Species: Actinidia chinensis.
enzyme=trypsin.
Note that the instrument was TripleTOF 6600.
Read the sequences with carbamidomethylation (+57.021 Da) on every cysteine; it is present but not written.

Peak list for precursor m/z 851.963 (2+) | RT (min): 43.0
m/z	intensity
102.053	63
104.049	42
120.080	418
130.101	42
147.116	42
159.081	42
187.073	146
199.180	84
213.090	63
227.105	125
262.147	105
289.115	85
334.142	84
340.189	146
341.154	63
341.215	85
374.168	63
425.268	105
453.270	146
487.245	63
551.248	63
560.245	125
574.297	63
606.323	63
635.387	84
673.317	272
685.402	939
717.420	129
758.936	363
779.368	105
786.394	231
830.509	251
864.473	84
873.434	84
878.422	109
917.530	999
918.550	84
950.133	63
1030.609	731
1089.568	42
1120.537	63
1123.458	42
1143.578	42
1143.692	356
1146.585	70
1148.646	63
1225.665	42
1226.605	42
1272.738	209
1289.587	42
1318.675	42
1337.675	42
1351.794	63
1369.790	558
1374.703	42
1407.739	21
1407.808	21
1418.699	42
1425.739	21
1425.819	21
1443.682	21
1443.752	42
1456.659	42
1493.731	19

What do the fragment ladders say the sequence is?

Precursor m/z 851.963, charge 2+, neutral mass 1701.911 Da.

The y ions, taken from the C-terminus, build up from water plus a proton (19.018):
y1 147.116: +128.098 = K
y ion 717.420: +570.304 = an open gap
y ion 830.509: +113.089 = L/I
y ion 917.530: +87.021 = S
y ion 1030.609: +113.079 = L/I
y ion 1143.692: +113.083 = L/I
y ion 1272.738: +129.046 = E
y ion 1369.790: +97.052 = P
Delta (MH+ - last y): 333.13 = a mass that would fit F + W, or M(+15.99) + W

b series from the N-terminal end, starting value H+ (1.007):
b ion 187.073: +186.066 = a mass that would fit W, or A + D, or E + G
b ion 334.142: +147.069 = F
b ion 560.245: +226.103 = a mass that would fit E + P
b ion 673.317: +113.072 = L/I
b ion 786.394: +113.077 = L/I
b ion 873.434: +87.040 = S
b ion 1443.752: +570.318 = an open gap
Whole peptide (MH+, less water) minus the last b ion: 241.16 = a mass that would fit L/I + Q

Between the cleavages of b 1443.752 and y 717.420, by the precursor mass: 457.25 = an open gap
Between the cleavages of b 1443.752 and y 147.116, by the precursor mass: 113.06 = L/I

Putting the steps together: {186.066}FPELLSL{457.25}LK. This is not a full sequence. Any L could be I.

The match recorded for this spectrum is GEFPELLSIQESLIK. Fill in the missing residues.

- GE: calculated 186.064, observed 186.066
- QESL: calculated 457.217, observed 457.25
Its calculated mass is 1701.919 Da, and the precursor gives 1701.911.

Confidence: 99%
Identified fragments:
y1 147.116
y6 717.420
y7 830.509
y8 917.530
y9 1030.609
y10 1143.692
y11 1272.738
y12 1369.790
y12++ 685.402
y13++ 758.936
b2 187.073
b3 334.142
b5 560.245
b6 673.317
b7 786.394
b8 873.434
b13 1443.752
y12-H2O 1351.794
b11-NH3 1226.605
b13-H2O 1425.739
int(PEL) 340.189
int(PELL) 453.270
F immonium 120.080